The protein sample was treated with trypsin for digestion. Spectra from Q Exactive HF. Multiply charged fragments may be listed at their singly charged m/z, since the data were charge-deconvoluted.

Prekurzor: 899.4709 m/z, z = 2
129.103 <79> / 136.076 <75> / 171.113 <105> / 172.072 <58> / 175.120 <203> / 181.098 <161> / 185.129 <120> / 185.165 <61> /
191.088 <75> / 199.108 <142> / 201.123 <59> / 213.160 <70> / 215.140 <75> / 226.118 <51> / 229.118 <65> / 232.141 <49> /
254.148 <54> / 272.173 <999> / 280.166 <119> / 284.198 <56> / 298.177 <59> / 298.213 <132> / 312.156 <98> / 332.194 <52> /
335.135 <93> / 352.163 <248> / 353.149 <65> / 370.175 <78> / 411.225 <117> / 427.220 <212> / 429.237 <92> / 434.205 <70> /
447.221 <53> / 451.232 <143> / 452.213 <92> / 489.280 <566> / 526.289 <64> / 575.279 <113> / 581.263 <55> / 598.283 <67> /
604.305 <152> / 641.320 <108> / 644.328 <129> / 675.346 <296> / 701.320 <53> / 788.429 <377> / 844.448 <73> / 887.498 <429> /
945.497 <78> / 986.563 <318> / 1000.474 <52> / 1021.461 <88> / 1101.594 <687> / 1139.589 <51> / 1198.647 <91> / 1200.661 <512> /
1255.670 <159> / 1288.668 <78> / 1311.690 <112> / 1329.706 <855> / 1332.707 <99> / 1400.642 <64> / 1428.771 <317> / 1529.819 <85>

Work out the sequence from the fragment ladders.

The 2+ precursor ion, m/z 899.4709, has neutral mass 1796.927 Da.

y series, read from the C-terminus, starting from water plus a proton (19.018):
y1 175.120: +156.102 = R
y2 232.141: +57.021 = G
y 489.280: +257.139 = perhaps E + K, or R + T (order unknown)
y 604.305: +115.025 = D
y 675.346: +71.041 = A
y 788.429: +113.083 = L/I
y 887.498: +99.069 = V
y 986.563: +99.065 = V
y 1101.594: +115.031 = D
y 1200.661: +99.067 = V
y 1329.706: +129.045 = E
y 1428.771: +99.065 = V
y 1529.819: +101.048 = T
Mass difference, last y ion to MH+: 268.12 = perhaps H + M (order unknown)

b ladder from the N-terminus, baseline proton = 1.007:
b2 172.072: +171.065 = perhaps G + N (order unknown)
b4 370.175: +198.103 = perhaps P + T (order unknown)
b6 598.283: +228.108 = perhaps D + L/I, or E + V, or M + P (order unknown)

Across the two ladders, b 172.072 to the complement of y 1529.819: 97.05 = P

Reading, N- to C-terminus: (171.065 Da)PTVEVDVVLAD(257.139 Da)GR (unresolved stretches are given as masses). Each L may be isoleucine.

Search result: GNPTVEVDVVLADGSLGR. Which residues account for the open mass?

171.065: GN, 171.064 by calculation
257.139: GSL, 257.138 by calculation
Its calculated mass is 1796.927 Da, and the precursor gives 1796.927.

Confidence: 99%
Annotation:
internal LG: 171.113
b2: 172.072
y1: 175.120
internal PT-H2O: 181.098
internal LA: 185.129
internal VL-CO: 185.165
internal PT: 199.108
internal TV: 201.123
internal VL: 213.160
internal VE: 229.118
y2: 232.141
internal PTV-H2O: 280.166
internal VLA: 284.198
internal PTV: 298.177
b4-H2O: 352.163
b4-NH3: 353.149
b4: 370.175
internal PTVE: 427.220
internal TVEV: 429.237
b5-H2O: 451.232
b5-NH3: 452.213
y5: 489.280
internal PTVEV: 526.289
b6-NH3: 581.263
b6: 598.283
y6: 604.305
internal PTVEVD: 641.320
y7: 675.346
y8: 788.429
y9: 887.498
y10: 986.563
y11: 1101.594
y12: 1200.661
y13-H2O: 1311.690
y13: 1329.706
y14: 1428.771
y15: 1529.819